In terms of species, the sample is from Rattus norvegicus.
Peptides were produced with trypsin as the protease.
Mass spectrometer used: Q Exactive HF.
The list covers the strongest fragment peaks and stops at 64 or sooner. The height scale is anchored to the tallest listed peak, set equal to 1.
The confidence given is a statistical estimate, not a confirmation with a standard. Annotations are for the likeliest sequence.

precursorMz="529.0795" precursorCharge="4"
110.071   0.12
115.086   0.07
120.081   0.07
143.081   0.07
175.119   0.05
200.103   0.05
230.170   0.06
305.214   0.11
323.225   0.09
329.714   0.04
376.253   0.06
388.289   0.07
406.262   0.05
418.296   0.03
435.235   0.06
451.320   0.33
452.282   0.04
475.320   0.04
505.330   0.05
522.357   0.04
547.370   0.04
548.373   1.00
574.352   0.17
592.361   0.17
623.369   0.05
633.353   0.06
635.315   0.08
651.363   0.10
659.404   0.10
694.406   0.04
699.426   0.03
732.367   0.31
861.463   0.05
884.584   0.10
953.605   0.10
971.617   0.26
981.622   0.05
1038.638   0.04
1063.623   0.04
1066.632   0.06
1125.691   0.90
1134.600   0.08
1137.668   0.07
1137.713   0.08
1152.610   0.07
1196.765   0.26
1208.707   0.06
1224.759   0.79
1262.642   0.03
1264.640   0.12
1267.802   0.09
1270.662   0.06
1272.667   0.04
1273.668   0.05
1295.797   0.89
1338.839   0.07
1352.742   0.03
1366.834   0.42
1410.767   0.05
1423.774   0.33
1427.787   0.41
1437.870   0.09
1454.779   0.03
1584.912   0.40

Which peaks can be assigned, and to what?
451.320 y1 +K[TMTpro]; 548.373 y2 +P; 452.282 b1 +[TMTpro]-F; 884.584 b2 +K[TMTpro]; 971.617 b3 +S; 1125.691 b5 +PG; 1224.759 b6 +V; 1295.797 b7 +A; 1366.834 b8 +A; 1437.870 b9 +A; 659.404 y3-NH3; 953.605 b3-H2O; 1196.765 a6; 1267.802 a7; 1338.839 a8; 115.086 int. AA-CO; 143.081 int. AA; 200.103 int. AQ; 120.081 immonium F; 305.214 whole tag

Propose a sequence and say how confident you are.
  [TMTpro]-FK[TMTpro]SPGVAAAQPK[TMTpro] (0.99)

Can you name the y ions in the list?
y1 and y2.

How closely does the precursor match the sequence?
m/z (calc) = 529.0792; error = +0.6 ppm.

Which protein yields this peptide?
Electrogenic aspartate/glutamate antiporter SLC25A12, mitochondrial (Slc25a12, F1LX07), residues 659 to 670.

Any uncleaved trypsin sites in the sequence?
Count: 1. Location: after K2.